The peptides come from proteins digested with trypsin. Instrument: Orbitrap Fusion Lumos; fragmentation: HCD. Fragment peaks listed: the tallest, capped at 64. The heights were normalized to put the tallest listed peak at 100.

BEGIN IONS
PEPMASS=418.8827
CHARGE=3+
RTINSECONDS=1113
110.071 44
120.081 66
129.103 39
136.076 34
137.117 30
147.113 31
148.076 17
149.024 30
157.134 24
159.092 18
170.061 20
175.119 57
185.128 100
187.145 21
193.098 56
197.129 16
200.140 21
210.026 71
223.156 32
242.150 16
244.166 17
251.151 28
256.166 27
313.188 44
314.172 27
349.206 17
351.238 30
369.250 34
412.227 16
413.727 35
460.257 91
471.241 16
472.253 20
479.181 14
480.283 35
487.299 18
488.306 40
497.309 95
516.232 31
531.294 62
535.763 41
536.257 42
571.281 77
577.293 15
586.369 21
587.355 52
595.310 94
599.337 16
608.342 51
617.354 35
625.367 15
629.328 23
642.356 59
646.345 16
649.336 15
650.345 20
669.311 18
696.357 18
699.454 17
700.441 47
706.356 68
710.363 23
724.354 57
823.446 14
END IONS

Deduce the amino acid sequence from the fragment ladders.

The precursor ion at m/z 418.8827 carries charge 3+, so its neutral mass is 1253.626 Da.

y-ion series, C-terminus onward, starting at 19.018 (water plus a proton):
y1 185.128: +166.110 = R(+10.01)
y2 313.188: +128.060 = Q
y3 460.257: +147.069 = F
y4 531.294: +71.037 = A
What remains between the final y ion and the whole peptide (MH+)? 723.34 = a stretch of undetermined residues

b series, N-terminal residue first, counted from a proton (1.007):
b 351.238: +350.231 = a stretch of undetermined residues
b 480.283: +129.045 = E
b 595.310: +115.027 = D
b 724.354: +129.044 = E

That gives [gap 350.231]EDEAFQR[Label:13C(6)15N(4)]; these steps do not settle the rest.

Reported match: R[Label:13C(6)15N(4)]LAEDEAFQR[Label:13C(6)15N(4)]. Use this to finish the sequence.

350.231 = R[Label:13C(6)15N(4)]LA (calculated 350.231)
Calculated mass 1253.627 Da; observed 1253.626 Da.

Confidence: secure, 99%
Fragment ions: 120.081: immonium F | 185.128: y1 | 313.188: y2 | 314.172: int LAE | 351.238: b3 | 460.257: y3 | 480.283: b4 | 531.294: y4 | 535.763: b9^2 | 536.257: y9-NH3^2 | 595.310: b5 | 696.357: a6 | 724.354: b6